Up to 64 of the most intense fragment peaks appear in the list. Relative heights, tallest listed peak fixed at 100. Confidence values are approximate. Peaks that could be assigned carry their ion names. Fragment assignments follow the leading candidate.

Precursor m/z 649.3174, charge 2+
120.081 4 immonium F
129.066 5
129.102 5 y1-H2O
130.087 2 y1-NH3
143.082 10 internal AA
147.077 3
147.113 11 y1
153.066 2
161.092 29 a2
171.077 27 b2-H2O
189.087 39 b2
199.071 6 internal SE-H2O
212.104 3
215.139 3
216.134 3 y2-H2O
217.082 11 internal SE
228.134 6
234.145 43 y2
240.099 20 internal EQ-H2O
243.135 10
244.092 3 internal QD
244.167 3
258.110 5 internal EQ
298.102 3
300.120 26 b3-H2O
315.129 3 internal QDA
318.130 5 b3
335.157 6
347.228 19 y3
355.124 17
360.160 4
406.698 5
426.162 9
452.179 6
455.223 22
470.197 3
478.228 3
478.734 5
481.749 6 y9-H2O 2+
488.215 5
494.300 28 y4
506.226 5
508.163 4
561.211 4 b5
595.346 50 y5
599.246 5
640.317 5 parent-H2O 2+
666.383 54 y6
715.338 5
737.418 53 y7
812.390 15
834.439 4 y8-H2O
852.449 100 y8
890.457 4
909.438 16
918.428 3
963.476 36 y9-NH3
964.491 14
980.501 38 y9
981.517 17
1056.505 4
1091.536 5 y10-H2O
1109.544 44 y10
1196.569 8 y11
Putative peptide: TSEQDAATFLSK [99%]
Modifications: none
Explained intensity: 76%
Backbone bonds with an ion: 11 of 11
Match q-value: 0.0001
From protein: Uncharacterized protein LOC113500100 (LOC113500100, A0A7E5W8P0)
Organism: Trichoplusia ni
Measured neutral mass: 1296.620 Da
Stretches of unproven order: none

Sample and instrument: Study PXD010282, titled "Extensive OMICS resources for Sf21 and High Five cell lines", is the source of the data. Species listed for the study: Spodoptera frugiperda and Trichoplusia ni. The sample: strain: High Five; material: cells; extract: tryptic peptides, high pH reversed-phase prefractionated; method: MaxQuant Andromeda peak list, HCD FTMS. The protease used was trypsin. The peak lists were processed by MaxQuant, which moves fragments of known charge to their 1+ m/z.